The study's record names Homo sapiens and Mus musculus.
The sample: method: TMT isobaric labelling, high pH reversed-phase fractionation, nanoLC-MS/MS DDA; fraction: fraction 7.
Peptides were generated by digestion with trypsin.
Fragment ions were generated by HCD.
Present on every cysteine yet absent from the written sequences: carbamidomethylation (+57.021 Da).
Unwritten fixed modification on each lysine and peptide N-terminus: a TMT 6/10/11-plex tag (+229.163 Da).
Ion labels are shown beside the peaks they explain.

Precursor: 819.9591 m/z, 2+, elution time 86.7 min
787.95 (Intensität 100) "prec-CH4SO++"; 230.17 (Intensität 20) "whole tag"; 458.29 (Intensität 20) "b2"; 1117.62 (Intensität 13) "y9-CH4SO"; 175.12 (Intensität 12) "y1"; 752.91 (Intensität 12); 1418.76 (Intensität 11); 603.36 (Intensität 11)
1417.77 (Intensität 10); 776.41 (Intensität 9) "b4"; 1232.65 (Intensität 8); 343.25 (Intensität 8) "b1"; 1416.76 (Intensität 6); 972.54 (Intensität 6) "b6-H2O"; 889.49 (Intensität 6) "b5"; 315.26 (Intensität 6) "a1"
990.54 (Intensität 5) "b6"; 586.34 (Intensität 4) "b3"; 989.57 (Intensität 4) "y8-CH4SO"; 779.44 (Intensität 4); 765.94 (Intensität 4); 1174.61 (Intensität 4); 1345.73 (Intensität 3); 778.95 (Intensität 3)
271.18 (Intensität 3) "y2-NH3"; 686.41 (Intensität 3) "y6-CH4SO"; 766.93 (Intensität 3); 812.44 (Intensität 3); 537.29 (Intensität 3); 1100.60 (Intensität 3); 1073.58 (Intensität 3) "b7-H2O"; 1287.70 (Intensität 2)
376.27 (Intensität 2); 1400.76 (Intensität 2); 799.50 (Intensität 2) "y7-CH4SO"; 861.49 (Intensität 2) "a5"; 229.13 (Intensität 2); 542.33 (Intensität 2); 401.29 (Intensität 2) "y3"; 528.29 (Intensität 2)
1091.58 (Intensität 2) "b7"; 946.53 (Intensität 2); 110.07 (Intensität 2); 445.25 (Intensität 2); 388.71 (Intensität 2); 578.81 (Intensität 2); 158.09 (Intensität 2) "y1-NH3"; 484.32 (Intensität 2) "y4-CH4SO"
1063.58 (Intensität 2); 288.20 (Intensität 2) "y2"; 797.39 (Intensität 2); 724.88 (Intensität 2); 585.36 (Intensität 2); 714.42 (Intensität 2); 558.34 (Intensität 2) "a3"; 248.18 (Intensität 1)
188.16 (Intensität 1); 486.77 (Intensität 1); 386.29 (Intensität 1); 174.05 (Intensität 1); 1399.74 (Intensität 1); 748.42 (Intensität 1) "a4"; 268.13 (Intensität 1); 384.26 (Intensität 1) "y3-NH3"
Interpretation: LDQW[Trp->Kynurenin]LTTM[Oxidation]LLR
How sure: 0.90
Mods: oxidation to kynurenine on W4 and oxidation on M8 | Formula: C70[13C]4H124N17[15N]O21S | Monoisotopic mass: 1637.9014 Da | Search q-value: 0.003